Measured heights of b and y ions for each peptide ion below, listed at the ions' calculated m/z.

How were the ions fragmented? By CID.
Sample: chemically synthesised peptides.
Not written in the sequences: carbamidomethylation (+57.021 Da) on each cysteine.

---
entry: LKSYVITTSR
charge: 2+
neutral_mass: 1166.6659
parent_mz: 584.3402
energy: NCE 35
mz: [926.494, 577.330, 676.399, 839.462, 527.798, 242.186, 464.246, 704.434, 492.282, 329.218, 363.199, 591.350, 262.151, 497.284, 805.482, 906.529, 993.562]
height: [100, 27, 20, 20, 17, 16, 13, 7, 6, 5, 3, 3, 2, 2, 2, 2, 1]
annotation: ["y8", "y5", "y6", "y7", "y9++", "b2", "y4", "b6", "b4", "b3", "y3", "b5", "y2", "b9++", "b7", "b8", "b9"]

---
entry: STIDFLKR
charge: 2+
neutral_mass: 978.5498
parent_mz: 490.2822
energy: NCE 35
mz: [396.242, 678.393, 563.366, 791.477, 446.766, 416.298, 189.087, 417.198, 564.266, 175.119, 303.214, 339.700, 302.171, 677.350]
height: [100, 76, 44, 40, 29, 19, 18, 18, 18, 15, 12, 11, 3, 3]
annotation: ["y6++", "y5", "y4", "y6", "y7++", "y3", "b2", "b4", "b5", "y1", "y2", "y5++", "b3", "b6"]

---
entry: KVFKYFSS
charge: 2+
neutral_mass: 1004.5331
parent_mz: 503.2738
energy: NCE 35
mz: [778.377, 877.445, 813.466, 631.309, 375.239, 193.082, 228.171, 407.237, 450.753, 666.397, 340.150, 439.226, 900.498, 316.158]
height: [100, 76, 13, 12, 10, 9, 9, 8, 8, 7, 4, 4, 4, 1]
annotation: ["y6", "y7", "b6", "y5", "b3", "y2", "b2", "b6++", "b7++", "b5", "y3", "y7++", "b7", "y5++"]

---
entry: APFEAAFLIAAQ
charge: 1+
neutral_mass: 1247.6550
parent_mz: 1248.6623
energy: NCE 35
mz: [1102.593, 960.519, 1031.556, 847.435, 587.282, 734.351, 445.208, 516.245, 933.504, 662.387]
height: [100, 98, 89, 51, 11, 10, 7, 6, 2, 1]
annotation: ["b11", "b9", "b10", "b8", "b6", "b7", "b4", "b5", "y9", "y6"]

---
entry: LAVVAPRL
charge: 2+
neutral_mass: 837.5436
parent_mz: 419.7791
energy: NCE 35
mz: [555.361, 327.719, 456.293, 654.430, 185.128, 284.197, 383.265, 385.256, 354.232, 454.302, 288.203, 363.237, 725.467, 707.456, 132.102, 228.650]
height: [100, 99, 91, 76, 52, 52, 51, 46, 32, 24, 15, 9, 6, 4, 3, 1]
annotation: ["y5", "y6++", "y4", "y6", "b2", "b3", "b4", "y3", "b7++", "b5", "y2", "y7++", "y7", "b7", "y1", "y4++"]

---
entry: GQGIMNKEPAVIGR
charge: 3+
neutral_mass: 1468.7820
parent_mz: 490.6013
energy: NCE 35
mz: [306.695, 642.858, 612.383, 429.711, 557.805, 563.290, 858.414, 345.224, 444.293, 513.755, 515.330, 356.193, 478.237, 614.348, 232.140, 619.832, 186.087, 222.650, 243.109, 371.216, 435.264, 175.119, 648.342, 729.371, 741.425, 1026.504, 601.276]
height: [100, 71, 53, 44, 44, 37, 31, 29, 29, 24, 15, 14, 11, 11, 8, 8, 7, 3, 3, 3, 3, 2, 2, 2, 2, 2, 1]
annotation: ["y6++", "y12++", "y6", "b8++", "y10++", "b11++", "b8", "y3", "y4", "b10++", "y5", "b4", "b9++", "y11++", "y2", "b12++", "b2", "y4++", "b3", "y7++", "y8++", "y1", "b13++", "b7", "y7", "b10", "b6"]

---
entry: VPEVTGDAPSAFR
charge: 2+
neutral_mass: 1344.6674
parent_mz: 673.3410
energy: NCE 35
mz: [623.807, 921.442, 820.395, 648.346, 577.309, 326.171, 1020.511, 698.336, 1149.553, 763.373, 425.239, 526.287, 769.373, 583.309, 1171.563, 197.128, 322.187, 480.257, 1024.495, 393.224, 1246.606]
height: [100, 76, 50, 46, 41, 28, 25, 20, 18, 16, 14, 12, 10, 4, 3, 2, 2, 2, 2, 1, 1]
annotation: ["y12++", "y9", "y8", "y6", "y5", "b3", "y10", "b7", "y11", "y7", "b4", "b5", "b8", "b6", "b12", "b2", "y2", "y4", "b11", "y3", "y12"]

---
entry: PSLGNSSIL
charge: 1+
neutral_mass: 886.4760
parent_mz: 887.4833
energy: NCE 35
mz: [756.389, 703.398, 469.241, 590.314, 556.273, 643.305, 298.176, 355.198, 533.293]
height: [100, 44, 39, 34, 31, 21, 5, 3, 2]
annotation: ["b8", "y7", "b5", "y6", "b6", "b7", "b3", "b4", "y5"]

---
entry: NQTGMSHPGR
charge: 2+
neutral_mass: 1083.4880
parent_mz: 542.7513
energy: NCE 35
mz: [842.394, 329.193, 741.346, 756.309, 553.284, 243.109, 485.730, 684.325, 466.252, 421.701, 532.218, 401.178, 619.250, 344.156, 910.384, 232.140, 342.666, 175.119, 455.695, 853.362, 277.146, 970.452]
height: [100, 94, 72, 62, 39, 36, 30, 30, 25, 19, 13, 11, 11, 10, 10, 9, 6, 5, 4, 4, 1, 1]
annotation: ["y8", "y3", "y7", "b7", "y5", "b2", "y9++", "y6", "y4", "y8++", "b5", "b4", "b6", "b3", "b9", "y2", "y6++", "y1", "b9++", "b8", "y5++", "y9"]

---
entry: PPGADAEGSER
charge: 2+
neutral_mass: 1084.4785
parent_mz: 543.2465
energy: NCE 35
mz: [494.720, 648.295, 438.198, 891.380, 988.433, 448.215, 763.322, 577.258, 638.278, 834.359, 911.374, 175.119, 323.171, 509.235, 195.113, 252.134]
height: [100, 24, 15, 15, 15, 12, 7, 6, 6, 4, 4, 3, 3, 2, 1, 1]
annotation: ["y10++", "y6", "b5", "y9", "y10", "y4", "y7", "y5", "b7", "y8", "b10", "y1", "b4", "b6", "b2", "b3"]

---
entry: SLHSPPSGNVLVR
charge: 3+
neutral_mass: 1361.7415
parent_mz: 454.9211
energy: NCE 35
mz: [387.271, 488.746, 274.187, 439.212, 486.340, 545.288, 382.190, 600.383, 877.416, 300.695, 310.164, 657.404, 744.436, 175.119, 243.674, 329.206, 353.680, 421.248, 425.214, 522.267, 581.820, 594.822, 706.352, 763.373, 469.775, 261.637, 338.182, 513.291]
height: [100, 76, 20, 14, 14, 14, 9, 6, 6, 5, 4, 4, 4, 3, 3, 3, 3, 3, 3, 3, 3, 3, 3, 3, 2, 1, 1, 1]
annotation: ["y3", "b10++", "y2", "b9++", "y4", "b11++", "b8++", "y5", "b9", "y5++", "b6++", "y6", "y7", "y1", "y4++", "y6++", "b7++", "y8++", "b4", "b5", "y11++", "b12++", "b7", "b8", "y9++", "b5++", "b3", "y10++"]

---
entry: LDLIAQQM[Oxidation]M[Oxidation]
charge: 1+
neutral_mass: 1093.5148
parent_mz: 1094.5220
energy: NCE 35
mz: [640.243, 929.476, 782.441, 441.147, 569.206, 866.411, 654.382, 753.327, 313.089, 342.202, 455.286, 526.324, 981.438]
height: [100, 91, 50, 43, 36, 26, 18, 18, 7, 5, 3, 3, 2]
annotation: ["y5", "b8", "b7", "y3", "y4", "y7", "b6", "y6", "y2", "b3", "b4", "b5", "y8"]

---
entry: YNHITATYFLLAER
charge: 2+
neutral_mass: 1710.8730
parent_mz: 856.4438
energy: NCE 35
mz: [1184.631, 717.891, 1012.546, 1297.715, 1083.583, 415.172, 528.257, 748.435, 911.499, 629.304, 700.341, 801.389, 488.283, 601.367, 1337.689, 375.199, 1224.605, 964.452, 1111.521, 612.806, 774.912, 1408.726, 304.162, 456.253, 1434.774, 1537.769, 506.777, 704.867, 769.388]
height: [100, 75, 27, 27, 26, 24, 21, 17, 15, 14, 11, 8, 7, 7, 7, 6, 6, 5, 5, 4, 4, 4, 2, 2, 2, 2, 1, 1, 1]
annotation: ["y10", "y12++", "y8", "y11", "y9", "b3", "b4", "y6", "y7", "b5", "b6", "b7", "y4", "y5", "b11", "y3", "b10", "b8", "b9", "b10++", "y13++", "b12", "y2", "y7++", "y12", "b13", "y8++", "b12++", "b13++"]